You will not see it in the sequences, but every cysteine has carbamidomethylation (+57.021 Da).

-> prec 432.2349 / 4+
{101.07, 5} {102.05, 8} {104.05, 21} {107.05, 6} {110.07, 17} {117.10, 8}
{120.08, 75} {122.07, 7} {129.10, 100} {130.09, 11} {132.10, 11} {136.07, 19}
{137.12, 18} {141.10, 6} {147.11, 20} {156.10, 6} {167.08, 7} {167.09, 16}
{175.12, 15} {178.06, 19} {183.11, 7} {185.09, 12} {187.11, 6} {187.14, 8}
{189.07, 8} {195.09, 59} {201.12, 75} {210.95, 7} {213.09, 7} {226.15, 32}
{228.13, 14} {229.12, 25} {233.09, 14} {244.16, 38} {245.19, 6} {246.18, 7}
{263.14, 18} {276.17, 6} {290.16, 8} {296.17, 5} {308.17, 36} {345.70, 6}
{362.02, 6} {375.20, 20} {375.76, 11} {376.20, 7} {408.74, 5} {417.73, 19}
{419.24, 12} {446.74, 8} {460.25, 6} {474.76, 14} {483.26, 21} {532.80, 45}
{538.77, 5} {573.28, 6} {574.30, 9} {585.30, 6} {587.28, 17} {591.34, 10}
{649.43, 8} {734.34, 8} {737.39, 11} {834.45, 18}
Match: GHLPKVEMPSFKMPK
Estimated confidence: 70%
Runners-up: GHLPKVQ[Deamidated]MPSFKMPK (20%)
Another sequence also explains some of the peaks.
Precursor neutral mass: 1724.910 Da
Marked peaks for the first candidate:
m/z 102.05: imm(E)
m/z 104.05: imm(M)
m/z 110.07: imm(H)
m/z 120.08: imm(F)
m/z 129.10: y1-H2O
m/z 130.09: y1-NH3
m/z 147.11: y1
m/z 167.09: a2
m/z 195.09: b2
m/z 226.15: y2-H2O
m/z 244.16: y2
m/z 290.16: b3-H2O
m/z 308.17: b3
m/z 375.20: y3
m/z 417.73: y7 2+
m/z 446.74: b8 2+
m/z 460.25: int PSFK
m/z 538.77: y9-H2O 2+
m/z 585.30: int PKVEM
m/z 737.39: y6
m/z 834.45: y7

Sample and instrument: The sample under study is from Homo sapiens. Sample conditions: material: cell lysate; method: SILAC, Q Exactive; silac pair: MCF-10A vs MCF-7. For digestion, trypsin was used. Peptides were fragmented with HCD.